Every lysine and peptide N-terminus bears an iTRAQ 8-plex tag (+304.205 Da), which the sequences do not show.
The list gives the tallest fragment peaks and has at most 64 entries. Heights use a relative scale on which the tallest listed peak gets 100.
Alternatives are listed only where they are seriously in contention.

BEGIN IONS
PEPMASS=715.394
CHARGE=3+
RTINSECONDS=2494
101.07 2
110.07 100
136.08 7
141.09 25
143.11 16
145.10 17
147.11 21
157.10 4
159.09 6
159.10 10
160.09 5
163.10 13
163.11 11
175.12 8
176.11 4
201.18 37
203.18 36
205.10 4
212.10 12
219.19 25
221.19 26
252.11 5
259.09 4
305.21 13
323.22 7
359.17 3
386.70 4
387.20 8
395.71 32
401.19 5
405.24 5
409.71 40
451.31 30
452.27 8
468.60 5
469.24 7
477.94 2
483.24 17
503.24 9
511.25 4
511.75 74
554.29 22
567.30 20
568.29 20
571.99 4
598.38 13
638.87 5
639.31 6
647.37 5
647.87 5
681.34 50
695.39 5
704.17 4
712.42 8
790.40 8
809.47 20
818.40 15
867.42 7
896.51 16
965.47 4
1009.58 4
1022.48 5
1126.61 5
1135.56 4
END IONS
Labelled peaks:
  110.07 immonium H
  205.10 internal-FG
  212.10 internal-PN
  252.11 internal-NH
  359.17 internal-PNF
  401.19 b4-17^2+
  405.24 y4^2+
  409.71 b4^2+
  451.31 y1
  483.24 b5^2+
  503.24 b6-17^2+
  511.75 b6^2+
  567.30 b2
  568.29 b7^2+
  598.38 y2
  681.34 b3
  695.39 y3-17
  712.42 y3
  790.40 a4
  809.47 y4
  818.40 b4
  896.51 y5
  965.47 b5
Peptide: FDNHFGLISPNFK
P(correct): 0.99
Theoretical neutral mass: 2143.1676 Da
Cleavages seen: 11 of 12
Neutral mass: 2143.160 Da
Order not shown by the fragments: F1-D2

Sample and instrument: Experimental condition: organism: Mus musculus; strain: C57BL/6; material: circulating small extracellular vesicles from blood; extract: ultracentrifugation-purified small extracellular vesicles, tryptic peptides; diet: control diet and high fat diet samples mixed (iTRAQ). Proteins were cut into peptides with trypsin. Instrument of acquisition: Q Exactive.